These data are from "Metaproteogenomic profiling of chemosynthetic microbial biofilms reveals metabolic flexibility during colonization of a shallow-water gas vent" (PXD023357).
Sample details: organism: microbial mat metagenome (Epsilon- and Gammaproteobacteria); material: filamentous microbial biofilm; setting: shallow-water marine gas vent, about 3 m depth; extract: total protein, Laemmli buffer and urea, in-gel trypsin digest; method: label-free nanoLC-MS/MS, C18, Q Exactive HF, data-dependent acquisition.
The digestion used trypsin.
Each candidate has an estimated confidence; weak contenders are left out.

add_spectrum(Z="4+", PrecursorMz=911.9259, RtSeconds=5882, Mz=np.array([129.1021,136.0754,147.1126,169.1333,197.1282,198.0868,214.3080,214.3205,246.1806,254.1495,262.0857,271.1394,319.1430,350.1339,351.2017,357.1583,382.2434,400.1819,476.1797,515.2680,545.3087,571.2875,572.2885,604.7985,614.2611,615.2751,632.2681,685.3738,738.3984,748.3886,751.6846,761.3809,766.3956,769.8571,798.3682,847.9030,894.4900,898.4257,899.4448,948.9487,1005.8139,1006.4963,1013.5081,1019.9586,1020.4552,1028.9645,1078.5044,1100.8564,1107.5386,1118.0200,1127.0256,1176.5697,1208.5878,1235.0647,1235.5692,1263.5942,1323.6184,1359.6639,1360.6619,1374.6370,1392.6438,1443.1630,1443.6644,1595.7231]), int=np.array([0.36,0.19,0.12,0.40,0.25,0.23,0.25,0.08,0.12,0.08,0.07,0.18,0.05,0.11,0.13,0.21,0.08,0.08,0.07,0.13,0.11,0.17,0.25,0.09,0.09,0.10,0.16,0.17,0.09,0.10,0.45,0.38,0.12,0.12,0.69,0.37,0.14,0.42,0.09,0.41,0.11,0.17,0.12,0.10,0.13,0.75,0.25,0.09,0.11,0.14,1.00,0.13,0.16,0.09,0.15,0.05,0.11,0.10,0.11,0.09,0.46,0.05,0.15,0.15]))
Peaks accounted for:
147.11  y(1) +K
246.18  y(2) +V
1006.50  y(9)
1107.54  y(10) +T
1208.59  y(11) +T
604.80  y(11)++
1323.62  y(12) +D
769.86  y(14)++ +SQ
1595.72  y(15) +G
798.37  y(15)++
847.90  y(16)++ +V
898.43  y(17)++ +T
948.95  y(18)++ +T
1028.96  y(19)++ +C[Carbamidomethyl]
1078.50  y(20)++ +V
1127.03  y(21)++ +P
751.68  y(21)+++
1235.06  y(23)++ +SE
1443.16  y(27)++
476.18  b(5)
632.27  b(7) +GV
1013.51  b(11)
1176.57  b(12) +Y
1263.59  b(13) +S
1392.64  b(14) +E
129.10  y(1)-H2O
1019.96  y(19)-H2O++
1020.46  y(19)-NH3++
1118.02  y(21)-H2O++
198.09  b(3)-H2O
614.26  b(7)-H2O
1374.64  b(14)-H2O
169.13  internal-PV-CO
197.13  internal-PV
254.15  internal-PGV
262.09  internal-C[Carbamidomethyl]T
357.16  internal-PVC[Carbamidomethyl]
382.24  internal-GVKP
136.08  immonium Y
1235.57  y(23)++ M+1
1443.66  y(27)++ M+1
Potential peptides:
#1 ASGMEGVKPGVYSEPVC[Carbamidomethyl]TTVGSQDTTGAMTRDEVK: 99%
Modifications: carbamidomethylation on C17
Precursor mass error: -1.6 ppm
Matched intensity: 75%
Bond coverage: 20 of 34